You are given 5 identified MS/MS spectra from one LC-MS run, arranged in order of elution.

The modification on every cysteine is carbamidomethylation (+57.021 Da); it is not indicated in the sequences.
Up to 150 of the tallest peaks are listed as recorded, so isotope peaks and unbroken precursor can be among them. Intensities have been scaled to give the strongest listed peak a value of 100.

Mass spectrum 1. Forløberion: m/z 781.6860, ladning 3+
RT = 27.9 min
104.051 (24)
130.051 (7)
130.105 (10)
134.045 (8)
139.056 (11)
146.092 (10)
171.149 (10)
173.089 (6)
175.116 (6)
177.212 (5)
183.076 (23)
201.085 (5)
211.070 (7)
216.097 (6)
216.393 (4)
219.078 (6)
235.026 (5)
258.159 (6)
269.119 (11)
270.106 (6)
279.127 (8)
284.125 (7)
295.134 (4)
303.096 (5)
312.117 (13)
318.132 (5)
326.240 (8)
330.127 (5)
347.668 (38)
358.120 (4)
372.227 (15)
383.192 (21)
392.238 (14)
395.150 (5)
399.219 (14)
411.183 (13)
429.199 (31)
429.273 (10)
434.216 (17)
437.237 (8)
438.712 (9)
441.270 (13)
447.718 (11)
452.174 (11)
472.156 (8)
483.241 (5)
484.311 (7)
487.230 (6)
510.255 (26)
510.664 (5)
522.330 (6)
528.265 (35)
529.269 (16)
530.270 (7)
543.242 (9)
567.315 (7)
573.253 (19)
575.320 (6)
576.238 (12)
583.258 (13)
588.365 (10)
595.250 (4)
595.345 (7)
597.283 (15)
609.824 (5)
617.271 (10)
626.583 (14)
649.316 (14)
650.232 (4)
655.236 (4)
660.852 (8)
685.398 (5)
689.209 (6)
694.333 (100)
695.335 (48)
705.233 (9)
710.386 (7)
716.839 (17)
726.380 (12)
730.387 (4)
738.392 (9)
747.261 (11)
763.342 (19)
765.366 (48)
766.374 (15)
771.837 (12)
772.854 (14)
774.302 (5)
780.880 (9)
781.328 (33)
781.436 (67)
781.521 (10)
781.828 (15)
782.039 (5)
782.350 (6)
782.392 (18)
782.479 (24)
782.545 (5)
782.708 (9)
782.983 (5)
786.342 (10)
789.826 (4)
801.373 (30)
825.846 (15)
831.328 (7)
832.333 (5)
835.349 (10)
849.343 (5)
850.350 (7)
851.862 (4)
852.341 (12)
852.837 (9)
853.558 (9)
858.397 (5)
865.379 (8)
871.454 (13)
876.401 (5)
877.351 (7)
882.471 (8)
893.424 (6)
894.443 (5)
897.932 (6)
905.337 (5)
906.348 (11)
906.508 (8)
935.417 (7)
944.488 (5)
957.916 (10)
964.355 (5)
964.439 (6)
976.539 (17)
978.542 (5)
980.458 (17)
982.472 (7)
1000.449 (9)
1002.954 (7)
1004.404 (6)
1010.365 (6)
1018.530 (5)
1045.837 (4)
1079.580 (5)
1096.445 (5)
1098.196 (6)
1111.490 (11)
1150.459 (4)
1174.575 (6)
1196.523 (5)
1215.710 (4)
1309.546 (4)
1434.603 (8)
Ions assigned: {"175.12": "y1", "434.22": "y3", "597.28": "y4", "694.33": "y5", "347.67": "y5^2+", "765.37": "y6", "383.19": "y6^2+", "893.42": "y7", "980.46": "y8", "1111.49": "y9", "771.84": "y14^2+", "851.86": "y15^2+", "957.92": "y17^2+", "201.09": "b2", "330.13": "b3", "429.20": "b4", "528.27": "b5", "801.37": "b7", "858.40": "b8", "876.40": "y7-NH3", "438.71": "y7-NH3^2+", "1309.55": "y11-H2O", "183.08": "b2-H2O", "312.12": "b3-H2O", "411.18": "b4-H2O", "510.26": "b5-H2O", "173.09": "a2", "216.10": "internal-SQ", "219.08": "internal-SM", "399.22": "internal-AEVV", "441.27": "internal-EVVL", "104.05": "immonium M", "529.27": "b5 isotope", "530.27": "b5 2nd isotope", "695.34": "y5 isotope", "766.37": "y6 isotope"}
ID: EAEVVLCGGTESMSQAPYCVR
Reliability: confident, 99%
Precursor mass error: +0.9 ppm | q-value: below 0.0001 | Source protein: 3-ketoacyl-CoA thiolase, mitochondrial (ACAA2, P42765) | Order not fixed by the main ion series: E1-A2, G9-S12, C19-V20

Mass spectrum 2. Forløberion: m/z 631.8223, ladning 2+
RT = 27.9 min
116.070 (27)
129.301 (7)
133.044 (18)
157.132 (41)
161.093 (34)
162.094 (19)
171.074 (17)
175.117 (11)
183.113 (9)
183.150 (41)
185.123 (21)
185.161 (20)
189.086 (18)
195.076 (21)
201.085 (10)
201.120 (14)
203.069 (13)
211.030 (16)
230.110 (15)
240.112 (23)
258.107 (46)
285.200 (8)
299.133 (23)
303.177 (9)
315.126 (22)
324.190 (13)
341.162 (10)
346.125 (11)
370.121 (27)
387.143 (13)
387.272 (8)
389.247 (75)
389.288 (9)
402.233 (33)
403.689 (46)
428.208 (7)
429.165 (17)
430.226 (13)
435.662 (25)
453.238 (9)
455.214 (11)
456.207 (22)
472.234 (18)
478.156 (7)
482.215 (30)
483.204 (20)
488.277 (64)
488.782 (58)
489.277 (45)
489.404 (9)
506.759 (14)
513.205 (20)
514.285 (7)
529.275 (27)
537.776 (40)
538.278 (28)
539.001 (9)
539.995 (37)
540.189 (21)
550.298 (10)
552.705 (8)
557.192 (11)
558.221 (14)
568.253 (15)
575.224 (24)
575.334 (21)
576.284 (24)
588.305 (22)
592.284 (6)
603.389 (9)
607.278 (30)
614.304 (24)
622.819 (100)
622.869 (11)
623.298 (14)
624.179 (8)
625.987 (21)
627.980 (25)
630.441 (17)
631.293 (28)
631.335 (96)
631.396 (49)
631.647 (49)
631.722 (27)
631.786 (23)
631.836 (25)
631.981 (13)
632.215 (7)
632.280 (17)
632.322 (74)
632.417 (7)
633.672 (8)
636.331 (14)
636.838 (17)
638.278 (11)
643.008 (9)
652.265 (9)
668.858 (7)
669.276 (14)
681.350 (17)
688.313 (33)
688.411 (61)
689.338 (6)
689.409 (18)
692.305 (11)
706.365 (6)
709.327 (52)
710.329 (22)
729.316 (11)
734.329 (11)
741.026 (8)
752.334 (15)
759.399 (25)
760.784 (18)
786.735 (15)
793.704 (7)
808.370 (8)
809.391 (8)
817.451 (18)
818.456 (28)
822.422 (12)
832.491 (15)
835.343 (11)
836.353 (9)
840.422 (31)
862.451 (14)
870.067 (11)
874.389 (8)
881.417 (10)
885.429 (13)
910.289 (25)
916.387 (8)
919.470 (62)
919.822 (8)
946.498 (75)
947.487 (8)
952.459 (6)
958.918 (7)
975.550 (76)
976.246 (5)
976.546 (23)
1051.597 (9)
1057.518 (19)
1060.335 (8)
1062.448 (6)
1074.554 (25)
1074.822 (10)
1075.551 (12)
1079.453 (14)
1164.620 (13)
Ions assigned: {"175.12": "y1", "389.25": "y3", "575.33": "y4", "688.41": "y5", "817.45": "y6", "946.50": "y7", "1074.55": "y8", "537.78": "y8^2+", "588.31": "y9^2+", "189.09": "b2", "575.22": "b5", "688.31": "b6", "874.39": "b7", "1057.52": "y8-NH3", "529.28": "y8-NH3^2+", "171.07": "b2-H2O", "299.13": "b3-H2O", "429.17": "b4-NH3", "161.09": "a2", "622.82": "prec-H2O^2+", "623.30": "prec-NH3^2+", "538.28": "y8^2+ isotope", "689.41": "y5 isotope", "1075.55": "y8 isotope"}
ID: STQEEIWTLR
Reliability: confident, 99%
Precursor mass error: -0.2 ppm | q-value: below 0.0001 | Source protein: Periplakin (PPL, O60437) | Order not fixed by the main ion series: T8-L9

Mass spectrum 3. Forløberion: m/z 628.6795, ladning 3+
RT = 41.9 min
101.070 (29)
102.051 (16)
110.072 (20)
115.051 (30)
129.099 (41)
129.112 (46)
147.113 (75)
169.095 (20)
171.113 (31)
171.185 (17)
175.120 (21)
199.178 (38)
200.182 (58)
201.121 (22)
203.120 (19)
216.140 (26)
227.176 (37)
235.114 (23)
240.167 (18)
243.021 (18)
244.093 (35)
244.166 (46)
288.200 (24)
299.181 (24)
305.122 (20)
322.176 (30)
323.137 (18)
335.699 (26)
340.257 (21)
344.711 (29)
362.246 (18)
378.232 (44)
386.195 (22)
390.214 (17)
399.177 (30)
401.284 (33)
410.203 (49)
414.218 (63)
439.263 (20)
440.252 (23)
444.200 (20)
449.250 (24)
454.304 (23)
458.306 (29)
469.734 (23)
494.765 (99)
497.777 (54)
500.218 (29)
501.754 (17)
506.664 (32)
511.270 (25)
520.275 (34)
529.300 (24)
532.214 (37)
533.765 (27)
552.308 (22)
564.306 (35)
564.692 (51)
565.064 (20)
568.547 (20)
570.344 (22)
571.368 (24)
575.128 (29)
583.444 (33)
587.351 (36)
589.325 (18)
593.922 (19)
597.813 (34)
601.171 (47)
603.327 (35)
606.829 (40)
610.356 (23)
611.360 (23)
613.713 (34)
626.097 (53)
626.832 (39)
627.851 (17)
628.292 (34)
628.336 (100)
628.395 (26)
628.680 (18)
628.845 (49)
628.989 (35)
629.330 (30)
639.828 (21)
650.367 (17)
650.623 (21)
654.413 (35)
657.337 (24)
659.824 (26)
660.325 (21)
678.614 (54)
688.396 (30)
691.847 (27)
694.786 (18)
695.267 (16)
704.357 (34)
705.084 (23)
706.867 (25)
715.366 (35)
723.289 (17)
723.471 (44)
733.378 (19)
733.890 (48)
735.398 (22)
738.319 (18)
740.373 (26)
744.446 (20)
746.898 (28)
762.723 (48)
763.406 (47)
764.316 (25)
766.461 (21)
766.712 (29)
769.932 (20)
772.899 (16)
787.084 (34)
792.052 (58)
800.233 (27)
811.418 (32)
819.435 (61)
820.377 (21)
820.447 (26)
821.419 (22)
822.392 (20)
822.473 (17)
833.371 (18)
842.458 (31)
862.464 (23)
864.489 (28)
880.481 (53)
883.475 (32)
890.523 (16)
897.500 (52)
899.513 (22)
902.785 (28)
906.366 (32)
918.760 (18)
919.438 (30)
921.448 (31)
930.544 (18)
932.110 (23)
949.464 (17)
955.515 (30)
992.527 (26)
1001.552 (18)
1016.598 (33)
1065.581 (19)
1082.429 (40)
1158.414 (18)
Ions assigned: {"175.12": "y1", "288.20": "y2", "401.28": "y3", "458.31": "y4", "587.35": "y5", "688.40": "y6", "819.44": "y7", "772.90": "y14^2+", "227.18": "b2", "340.26": "b3", "454.30": "b4", "654.41": "b6", "897.50": "b8", "1065.58": "b10", "335.70": "y6-H2O^2+", "706.87": "y13-H2O^2+", "880.48": "b8-NH3", "199.18": "a2", "628.68": "prec^3+", "129.11": "immonium R"}
ID: LLLNLSENPAMTEGLLR
Reliability: confident, 99%
Precursor mass error: -1.0 ppm | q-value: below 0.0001 | Source protein: Armadillo repeat-containing protein 10 (ARMC10, Q8N2F6) | Order not fixed by the main ion series: L5-S6, E7-N8, P9-A10

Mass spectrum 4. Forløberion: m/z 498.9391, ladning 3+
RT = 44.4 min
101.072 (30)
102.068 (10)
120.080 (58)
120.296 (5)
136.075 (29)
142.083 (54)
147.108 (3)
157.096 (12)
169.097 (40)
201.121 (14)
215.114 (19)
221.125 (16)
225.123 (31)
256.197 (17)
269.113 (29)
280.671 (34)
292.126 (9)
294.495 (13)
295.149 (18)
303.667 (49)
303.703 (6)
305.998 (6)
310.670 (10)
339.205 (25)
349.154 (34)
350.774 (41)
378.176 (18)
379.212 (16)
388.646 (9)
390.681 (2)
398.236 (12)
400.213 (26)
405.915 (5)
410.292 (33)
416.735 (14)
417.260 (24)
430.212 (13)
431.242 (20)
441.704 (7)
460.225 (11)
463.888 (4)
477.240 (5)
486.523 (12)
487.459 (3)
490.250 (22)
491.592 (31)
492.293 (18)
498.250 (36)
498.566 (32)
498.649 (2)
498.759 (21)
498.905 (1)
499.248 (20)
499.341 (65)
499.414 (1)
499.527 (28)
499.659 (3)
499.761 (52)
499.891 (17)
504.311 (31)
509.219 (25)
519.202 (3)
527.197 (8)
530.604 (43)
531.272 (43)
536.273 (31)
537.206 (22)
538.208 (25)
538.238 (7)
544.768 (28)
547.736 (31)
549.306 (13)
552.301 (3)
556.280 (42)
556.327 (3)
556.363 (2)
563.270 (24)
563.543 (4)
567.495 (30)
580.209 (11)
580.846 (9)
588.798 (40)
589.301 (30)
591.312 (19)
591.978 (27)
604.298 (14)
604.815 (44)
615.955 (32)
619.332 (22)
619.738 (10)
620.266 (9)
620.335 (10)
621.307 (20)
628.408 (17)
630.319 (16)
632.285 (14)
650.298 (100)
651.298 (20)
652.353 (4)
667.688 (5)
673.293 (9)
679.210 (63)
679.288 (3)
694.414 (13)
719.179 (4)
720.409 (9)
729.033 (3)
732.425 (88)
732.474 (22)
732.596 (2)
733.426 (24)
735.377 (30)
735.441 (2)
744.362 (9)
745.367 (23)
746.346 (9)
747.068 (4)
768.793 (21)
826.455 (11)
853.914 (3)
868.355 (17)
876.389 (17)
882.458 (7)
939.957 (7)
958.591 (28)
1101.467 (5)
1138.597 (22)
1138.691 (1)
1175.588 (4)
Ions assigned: {"504.31": "y4", "619.33": "y5", "732.43": "y6", "958.59": "y8", "537.21": "b4", "650.30": "b5", "519.20": "b4-H2O", "632.29": "b5-H2O", "745.37": "b6-H2O", "746.35": "b6-NH3", "221.13": "a2", "101.07": "immonium Q", "120.08": "immonium F", "620.34": "y5 isotope", "651.30": "b5 isotope", "733.43": "y6 isotope"}
ID: TFCQLILDPIFK
Reliability: probable, 90%
Precursor mass error: +0.2 ppm | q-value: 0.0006 | Source protein: Elongation factor 2 (EEF2, P13639) | Order not fixed by the main ion series: T1-Q4, P9-K12

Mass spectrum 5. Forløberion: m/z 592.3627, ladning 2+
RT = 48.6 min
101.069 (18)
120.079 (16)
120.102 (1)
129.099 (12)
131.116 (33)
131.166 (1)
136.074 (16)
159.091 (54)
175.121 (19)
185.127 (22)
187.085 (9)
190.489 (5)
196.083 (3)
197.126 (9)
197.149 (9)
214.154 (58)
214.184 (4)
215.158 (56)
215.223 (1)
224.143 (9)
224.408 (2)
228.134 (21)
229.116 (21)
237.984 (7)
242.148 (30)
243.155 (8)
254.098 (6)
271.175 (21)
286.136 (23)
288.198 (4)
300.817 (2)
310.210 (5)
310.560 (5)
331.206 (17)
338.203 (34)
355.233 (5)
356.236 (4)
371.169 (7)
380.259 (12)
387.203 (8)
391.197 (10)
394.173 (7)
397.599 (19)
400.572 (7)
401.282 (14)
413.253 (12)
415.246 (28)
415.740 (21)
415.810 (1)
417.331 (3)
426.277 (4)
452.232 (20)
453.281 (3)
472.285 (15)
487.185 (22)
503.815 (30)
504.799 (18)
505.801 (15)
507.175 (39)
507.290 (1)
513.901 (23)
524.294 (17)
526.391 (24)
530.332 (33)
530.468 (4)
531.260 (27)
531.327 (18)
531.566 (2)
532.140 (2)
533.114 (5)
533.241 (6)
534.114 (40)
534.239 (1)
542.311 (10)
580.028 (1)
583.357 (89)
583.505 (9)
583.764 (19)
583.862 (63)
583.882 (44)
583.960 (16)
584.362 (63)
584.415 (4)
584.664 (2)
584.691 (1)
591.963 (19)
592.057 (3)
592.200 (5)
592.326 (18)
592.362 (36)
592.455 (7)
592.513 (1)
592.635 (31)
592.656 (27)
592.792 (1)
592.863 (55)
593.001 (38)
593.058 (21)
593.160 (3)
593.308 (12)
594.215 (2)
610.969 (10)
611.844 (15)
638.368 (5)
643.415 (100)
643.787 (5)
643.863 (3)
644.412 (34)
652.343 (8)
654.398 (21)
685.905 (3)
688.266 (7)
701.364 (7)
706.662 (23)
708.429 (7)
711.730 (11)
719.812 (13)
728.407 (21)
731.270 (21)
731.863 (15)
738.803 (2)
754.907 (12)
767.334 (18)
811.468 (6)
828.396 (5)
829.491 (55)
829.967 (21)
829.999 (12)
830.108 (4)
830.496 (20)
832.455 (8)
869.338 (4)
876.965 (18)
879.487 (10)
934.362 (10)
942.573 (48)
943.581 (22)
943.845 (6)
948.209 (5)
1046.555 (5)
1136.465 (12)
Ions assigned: {"175.12": "y1", "288.20": "y2", "401.28": "y3", "530.33": "y4", "643.42": "y5", "829.49": "y6", "415.25": "y6^2+", "942.57": "y7", "242.15": "b2", "355.23": "b3", "654.40": "b5", "271.18": "y2-NH3", "811.47": "y6-H2O", "224.14": "b2-H2O", "338.20": "b3-NH3", "524.29": "b4-NH3", "879.49": "b7-NH3", "101.07": "a1", "214.15": "a2", "583.36": "prec-H2O^2+", "592.36": "prec^2+", "413.25": "internal-LLW", "159.09": "immonium W", "583.86": "prec-H2O^2+ isotope", "584.36": "prec-H2O^2+ 2nd isotope", "943.58": "y7 isotope"}
ID: QLLWLELLR
Reliability: confident, 99%
Precursor mass error: -1.4 ppm | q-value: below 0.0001 | Source protein: Proline dehydrogenase 1, mitochondrial (PRODH, O43272) | Order not fixed by the main ion series: Q1-L2

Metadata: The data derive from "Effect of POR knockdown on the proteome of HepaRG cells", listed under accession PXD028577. The specimen is from Homo sapiens. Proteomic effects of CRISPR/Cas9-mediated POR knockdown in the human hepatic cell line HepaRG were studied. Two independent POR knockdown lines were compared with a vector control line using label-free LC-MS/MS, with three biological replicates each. Proteolysis was carried out with trypsin. The peptides were measured on 6550 iFunnel Q-TOF LC/MS.